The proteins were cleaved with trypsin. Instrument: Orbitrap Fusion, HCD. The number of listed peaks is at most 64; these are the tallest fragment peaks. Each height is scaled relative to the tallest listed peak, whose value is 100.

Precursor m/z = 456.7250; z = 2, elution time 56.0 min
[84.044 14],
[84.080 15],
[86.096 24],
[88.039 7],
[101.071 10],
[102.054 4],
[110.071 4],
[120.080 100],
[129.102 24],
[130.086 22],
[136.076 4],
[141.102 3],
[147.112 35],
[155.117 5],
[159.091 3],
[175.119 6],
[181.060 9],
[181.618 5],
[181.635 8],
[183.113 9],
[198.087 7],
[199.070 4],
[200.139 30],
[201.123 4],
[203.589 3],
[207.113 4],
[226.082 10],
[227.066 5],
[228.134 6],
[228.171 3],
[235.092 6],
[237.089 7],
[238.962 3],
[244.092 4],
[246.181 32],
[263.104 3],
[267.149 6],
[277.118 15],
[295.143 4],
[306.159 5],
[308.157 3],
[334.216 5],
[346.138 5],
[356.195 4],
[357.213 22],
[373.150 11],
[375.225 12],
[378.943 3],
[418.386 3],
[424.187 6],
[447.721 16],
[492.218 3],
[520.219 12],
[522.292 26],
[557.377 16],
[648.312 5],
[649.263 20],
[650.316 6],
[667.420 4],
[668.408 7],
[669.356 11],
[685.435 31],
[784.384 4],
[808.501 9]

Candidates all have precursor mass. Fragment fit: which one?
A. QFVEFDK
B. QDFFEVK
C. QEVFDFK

Answer: B

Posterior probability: 0.99
Explained peaks: 84.044 Imm-E-H2O, 84.080 Imm-K-NH3, 88.039 Imm-D, 101.071 a1, 102.054 Imm-E, 120.080 Imm-F, 129.102 y1-H2O, 130.086 y1-NH3, 147.112 y1, 226.082 b2-H2O, 227.066 b2-NH3, 228.171 y2-H2O, 244.092 b2, 246.181 y2, 263.104 internal-DF, 267.149 internal-FF-CO, 277.118 internal-FE, 295.143 internal-FF, 357.213 y3-H2O, 373.150 b3-H2O, 375.225 y3, 424.187 internal-FFE, 447.721 prec-H2O++, 520.219 b4-H2O, 522.292 y4, 649.263 b5-H2O, 669.356 y5, 784.384 y6